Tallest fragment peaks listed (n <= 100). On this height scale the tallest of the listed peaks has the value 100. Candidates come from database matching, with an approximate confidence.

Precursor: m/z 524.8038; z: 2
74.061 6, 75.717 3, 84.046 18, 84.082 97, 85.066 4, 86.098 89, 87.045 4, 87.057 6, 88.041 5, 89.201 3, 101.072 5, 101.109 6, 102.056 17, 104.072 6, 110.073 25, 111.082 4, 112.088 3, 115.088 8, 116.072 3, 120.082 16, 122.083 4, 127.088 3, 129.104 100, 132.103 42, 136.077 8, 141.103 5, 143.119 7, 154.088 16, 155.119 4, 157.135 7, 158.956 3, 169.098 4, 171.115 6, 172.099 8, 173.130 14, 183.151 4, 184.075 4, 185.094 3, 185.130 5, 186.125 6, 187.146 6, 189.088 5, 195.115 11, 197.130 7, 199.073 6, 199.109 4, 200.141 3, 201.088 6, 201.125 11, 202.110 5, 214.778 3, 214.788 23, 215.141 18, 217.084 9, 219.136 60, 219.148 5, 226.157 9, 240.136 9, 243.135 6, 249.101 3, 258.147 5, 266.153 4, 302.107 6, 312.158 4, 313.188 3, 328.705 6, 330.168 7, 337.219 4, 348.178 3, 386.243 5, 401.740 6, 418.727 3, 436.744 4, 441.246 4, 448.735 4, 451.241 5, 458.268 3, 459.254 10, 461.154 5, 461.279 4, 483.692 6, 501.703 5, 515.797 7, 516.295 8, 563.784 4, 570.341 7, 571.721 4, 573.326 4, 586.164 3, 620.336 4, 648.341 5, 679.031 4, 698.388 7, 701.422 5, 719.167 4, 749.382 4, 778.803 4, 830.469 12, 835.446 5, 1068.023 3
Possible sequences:
1. KEKTTLESL, 0.99
Modifications: none | Theoretical neutral mass: 1047.5812 Da | Explained intensity: 42% | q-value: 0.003 | From protein: Transcription factor SOX-5 (SOX5, P35711) | Organism: Homo sapiens | Stretches of unproven order: K1-E2, T4-L6
Peak identities: 74.061 is T immonium, 84.046 is E-H2O immonium, 84.082 is K-NH3 immonium, 86.098 is L/I immonium, 101.109 is a1, 102.056 is E immonium, 132.103 is y1, 201.125 is y2-H2O, 219.136 is y2, 240.136 is b2-H2O, 258.147 is b2, 330.168 is y3-H2O, 348.178 is y3, 386.243 is b3, 459.254 is b8^2, 515.797 is p-H2O^2, 516.295 is p-H2O^2 M+1, 701.422 is b6, 830.469 is b7

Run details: organism=Homo sapiens. Sample conditions: strain: HAP1; material: cultured cells; extract: HLA class I immunopeptides (W6/32 immunoprecipitation). The peptides went into the measurement without being digested by a protease. Instrument: Q Exactive HF (fragmentation by HCD).